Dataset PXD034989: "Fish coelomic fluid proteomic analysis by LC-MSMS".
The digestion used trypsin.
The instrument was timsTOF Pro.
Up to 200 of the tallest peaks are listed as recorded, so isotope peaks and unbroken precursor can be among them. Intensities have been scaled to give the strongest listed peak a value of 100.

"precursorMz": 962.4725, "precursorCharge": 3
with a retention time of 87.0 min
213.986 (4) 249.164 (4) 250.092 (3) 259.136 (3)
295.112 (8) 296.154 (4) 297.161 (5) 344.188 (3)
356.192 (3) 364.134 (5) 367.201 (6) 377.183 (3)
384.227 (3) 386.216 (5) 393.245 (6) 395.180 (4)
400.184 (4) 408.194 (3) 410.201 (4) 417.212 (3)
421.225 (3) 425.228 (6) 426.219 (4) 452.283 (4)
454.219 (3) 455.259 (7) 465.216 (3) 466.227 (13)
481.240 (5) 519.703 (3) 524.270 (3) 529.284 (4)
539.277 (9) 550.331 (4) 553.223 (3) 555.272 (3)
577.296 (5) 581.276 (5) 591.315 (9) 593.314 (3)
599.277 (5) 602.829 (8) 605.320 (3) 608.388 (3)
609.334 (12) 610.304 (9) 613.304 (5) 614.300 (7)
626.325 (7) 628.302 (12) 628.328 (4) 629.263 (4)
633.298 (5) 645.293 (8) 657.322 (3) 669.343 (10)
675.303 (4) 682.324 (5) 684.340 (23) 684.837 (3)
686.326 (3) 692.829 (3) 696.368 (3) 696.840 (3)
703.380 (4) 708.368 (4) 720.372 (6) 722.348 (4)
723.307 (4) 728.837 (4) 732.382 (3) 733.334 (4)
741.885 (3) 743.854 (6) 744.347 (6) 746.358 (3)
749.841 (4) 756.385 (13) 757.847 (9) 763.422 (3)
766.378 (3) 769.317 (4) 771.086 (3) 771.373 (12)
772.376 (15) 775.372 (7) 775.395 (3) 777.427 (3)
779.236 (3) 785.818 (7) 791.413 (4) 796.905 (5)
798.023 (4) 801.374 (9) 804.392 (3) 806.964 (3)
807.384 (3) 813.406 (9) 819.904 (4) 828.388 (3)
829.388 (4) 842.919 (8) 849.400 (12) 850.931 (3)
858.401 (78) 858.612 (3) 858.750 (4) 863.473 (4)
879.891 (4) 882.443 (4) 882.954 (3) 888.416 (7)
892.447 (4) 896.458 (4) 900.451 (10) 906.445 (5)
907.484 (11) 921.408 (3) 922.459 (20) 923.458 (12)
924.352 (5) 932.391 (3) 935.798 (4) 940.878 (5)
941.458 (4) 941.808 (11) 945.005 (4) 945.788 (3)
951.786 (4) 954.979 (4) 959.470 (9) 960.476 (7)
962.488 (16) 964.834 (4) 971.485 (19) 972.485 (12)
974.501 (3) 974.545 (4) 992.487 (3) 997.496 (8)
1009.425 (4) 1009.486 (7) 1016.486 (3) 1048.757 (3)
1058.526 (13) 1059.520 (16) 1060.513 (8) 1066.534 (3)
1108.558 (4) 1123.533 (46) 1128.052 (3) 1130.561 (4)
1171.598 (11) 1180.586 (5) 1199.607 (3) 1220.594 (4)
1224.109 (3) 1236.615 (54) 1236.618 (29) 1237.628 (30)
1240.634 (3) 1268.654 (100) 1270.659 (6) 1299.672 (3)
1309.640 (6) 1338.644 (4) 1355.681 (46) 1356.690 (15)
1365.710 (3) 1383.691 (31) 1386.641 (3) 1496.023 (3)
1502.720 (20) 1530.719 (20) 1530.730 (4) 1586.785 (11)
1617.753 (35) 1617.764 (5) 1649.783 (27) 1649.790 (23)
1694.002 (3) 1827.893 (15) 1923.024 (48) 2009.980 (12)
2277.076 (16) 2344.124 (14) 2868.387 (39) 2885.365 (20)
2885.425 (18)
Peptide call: [Gln->pyro-Glu]-QLAQGKPSESNIFM[Oxidation]SPISISSAFAM[Oxidation]TK (confidence 99%)
Mods: cyclisation to pyroglutamate on the N-terminus, oxidation on M14 and oxidation on M25 | Calculated mass: 2884.3987 Da | Error: -1.0 ppm | Bond coverage: 17 of 26
Explained peaks:
- 466.227: y4
- 613.304: y5
- 684.340: y6
- 771.373: y7
- 858.401: y8
- 971.485: y9
- 1058.526: y10
- 1171.598: y11
- 1268.654: y12
- 1355.681: y13
- 1502.720: y14
- 1649.790: y15
- 2277.076: y21
- 481.240: b5
- 609.334: b6
- 922.459: b9
- 1009.486: b10
- 1123.533: b11
- 1236.618: b12
- 1383.691: b13
- 1530.719: b14
- 1617.753: b15
- 1827.893: b17
- 377.183: y3-H2O
- 907.484: y9-CH4SO
- 577.296: y11-H2O++
- 626.325: y12-NH3++
- 1338.644: y13-NH3
- 669.343: y13-H2O++
- 591.315: b6-H2O
- 610.304: b12-NH3++
- 849.400: b16-NH3++
- 2009.980: b19-H2O
- 1128.052: b22-H2O++
- 295.112: int. FM[Oxidation]
- 408.194: int. IFM[Oxidation]
- 923.458: b9 isotope
- 972.485: y9 isotope
- 1059.520: y10 isotope
- 1237.628: b12 isotope
- 1356.690: y13 isotope